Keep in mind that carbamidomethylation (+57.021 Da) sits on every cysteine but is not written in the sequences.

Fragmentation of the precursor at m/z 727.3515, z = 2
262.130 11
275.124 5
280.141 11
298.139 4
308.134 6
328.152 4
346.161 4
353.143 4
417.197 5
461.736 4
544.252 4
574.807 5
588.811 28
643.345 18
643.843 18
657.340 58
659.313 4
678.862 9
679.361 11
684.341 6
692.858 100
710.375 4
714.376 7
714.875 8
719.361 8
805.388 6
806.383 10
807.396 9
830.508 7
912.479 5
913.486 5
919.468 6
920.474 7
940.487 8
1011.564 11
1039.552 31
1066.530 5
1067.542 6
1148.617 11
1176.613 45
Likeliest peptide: EGTTFIFSTHDAK
Match confidence: low, 60%
Peak labels:
262.130 11 n/a
275.124 5 n/a
280.141 11 n/a
298.139 4 n/a
308.134 6 n/a
328.152 4 n/a
346.161 4 n/a
353.143 4 n/a
417.197 5 n/a
461.736 4 n/a
544.252 4 n/a
574.807 5 n/a
588.811 28 n/a
643.345 18 n/a
643.843 18 n/a
657.340 58 n/a
659.313 4 n/a
678.862 9 n/a
679.361 11 n/a
684.341 6 n/a
692.858 100 n/a
710.375 4 n/a
714.376 7 n/a
714.875 8 n/a
719.361 8 n/a
805.388 6 y7
806.383 10 n/a
807.396 9 n/a
830.508 7 n/a
912.479 5 n/a
913.486 5 n/a
919.468 6 n/a
920.474 7 n/a
940.487 8 n/a
1011.564 11 n/a
1039.552 31 n/a
1066.530 5 n/a
1067.542 6 n/a
1148.617 11 n/a
1176.613 45 n/a

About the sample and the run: In terms of species, the sample is from Myxococcus xanthus DK 1622. Sample details: strain: DK1622 background; material: cells. Proteins were subjected to digestion with trypsin. The instrument was Orbitrap Exploris 480, and the fragmentation method was HCD.